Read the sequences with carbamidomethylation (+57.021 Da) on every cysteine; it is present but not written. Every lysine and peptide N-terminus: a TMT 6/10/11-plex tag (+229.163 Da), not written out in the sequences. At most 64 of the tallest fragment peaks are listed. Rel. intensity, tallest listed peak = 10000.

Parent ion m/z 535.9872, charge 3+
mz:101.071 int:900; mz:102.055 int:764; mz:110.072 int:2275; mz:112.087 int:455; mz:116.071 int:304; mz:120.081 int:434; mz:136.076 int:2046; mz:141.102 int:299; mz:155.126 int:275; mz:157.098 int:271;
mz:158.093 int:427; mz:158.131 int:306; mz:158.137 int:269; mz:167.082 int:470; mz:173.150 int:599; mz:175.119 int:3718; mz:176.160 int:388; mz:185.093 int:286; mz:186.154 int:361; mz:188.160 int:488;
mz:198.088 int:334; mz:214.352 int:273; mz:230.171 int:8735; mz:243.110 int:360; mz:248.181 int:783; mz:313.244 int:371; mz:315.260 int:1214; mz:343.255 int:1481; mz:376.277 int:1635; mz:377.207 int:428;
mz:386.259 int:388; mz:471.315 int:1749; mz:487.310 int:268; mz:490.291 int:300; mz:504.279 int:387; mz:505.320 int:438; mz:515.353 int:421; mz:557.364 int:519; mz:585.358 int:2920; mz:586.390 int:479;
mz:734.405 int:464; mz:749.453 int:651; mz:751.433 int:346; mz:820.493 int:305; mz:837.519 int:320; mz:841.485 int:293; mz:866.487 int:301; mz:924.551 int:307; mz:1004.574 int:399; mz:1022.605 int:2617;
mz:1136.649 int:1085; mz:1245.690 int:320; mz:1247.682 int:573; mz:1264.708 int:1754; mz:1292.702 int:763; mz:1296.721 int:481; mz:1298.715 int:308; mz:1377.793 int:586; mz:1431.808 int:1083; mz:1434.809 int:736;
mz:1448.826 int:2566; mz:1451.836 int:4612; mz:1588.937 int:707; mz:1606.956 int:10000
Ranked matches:
1. IQNPSAYAKR - 99%
Modifications: only the fixed ones; Elemental formula: C66[13C]8H122N18[15N]2O19; Monoisotopic mass: 1604.9404 Da; Error: -0.4 ppm; Backbone bonds with an ion: 6 of 9; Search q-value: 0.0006; Species: Homo sapiens; Precursor neutral mass: 1604.940 Da; Residues whose order the peaks leave open: A6-K9
Fragment ions: 175.119 (y1 +R), 837.519 (y5), 924.551 (y6 +S), 343.255 (b1 +I), 471.315 (b2 +Q), 585.358 (b3 +N), 158.093 (y1-NH3), 515.353 (y2-NH3), 586.390 (y3-NH3), 749.453 (y4-NH3), 820.493 (y5-NH3), 1004.574 (y7-NH3), 1245.690 (y9-H2O), 751.433 (b5-H2O), 315.260 (a1), 557.364 (a3), 101.071 (imm(Q)), 112.087 (imm(R-NH3)), 136.076 (imm(Y)), 230.171 (whole tag)

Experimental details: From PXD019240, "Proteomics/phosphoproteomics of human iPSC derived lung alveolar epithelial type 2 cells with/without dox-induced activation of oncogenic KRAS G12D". Sample source (organism): Homo sapiens. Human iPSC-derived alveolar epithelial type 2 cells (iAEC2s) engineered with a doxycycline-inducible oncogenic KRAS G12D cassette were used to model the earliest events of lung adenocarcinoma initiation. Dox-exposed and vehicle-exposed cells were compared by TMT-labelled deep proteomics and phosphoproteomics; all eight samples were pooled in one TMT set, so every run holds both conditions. Digested with trypsin. Run on Q Exactive HF-X. Multiply charged fragments may be listed at their singly charged m/z, since the data were charge-deconvoluted.